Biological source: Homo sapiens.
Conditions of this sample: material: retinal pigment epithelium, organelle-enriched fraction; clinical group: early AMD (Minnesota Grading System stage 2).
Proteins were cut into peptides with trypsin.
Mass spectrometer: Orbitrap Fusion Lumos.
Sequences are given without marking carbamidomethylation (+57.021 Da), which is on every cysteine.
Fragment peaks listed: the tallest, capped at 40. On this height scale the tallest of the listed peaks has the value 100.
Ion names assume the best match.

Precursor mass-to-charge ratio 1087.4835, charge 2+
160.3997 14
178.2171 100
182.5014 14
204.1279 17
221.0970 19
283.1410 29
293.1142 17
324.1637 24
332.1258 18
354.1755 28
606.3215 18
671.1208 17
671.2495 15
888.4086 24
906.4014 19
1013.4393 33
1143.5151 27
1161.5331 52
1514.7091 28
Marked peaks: 221.0970: y2, 283.1410: int PGQ, 293.1142: int YE, 324.1637: b3, 332.1258: y3-18, 354.1755: int PGQA, 888.4086: b9-18, 906.4014: b9, 1013.4393: y9, 1143.5151: b12-18, 1161.5331: b12, 1514.7091: b16
Peptide: SVHFGGFSSPGTPGQAFYEMA
Conf.: fairly high
Modified residues: none
Monoisotopic mass: 2172.9575 Da
Mass error: -2.3 ppm
Protein: 1-phosphatidylinositol 4,5-bisphosphate phosphodiesterase delta-1 (PLCD1, P51178)
Species: Homo sapiens
Stretches of unproven order: S1-H3, F4-S9, P10-T12, P13-A16, F17-E19, M20-A21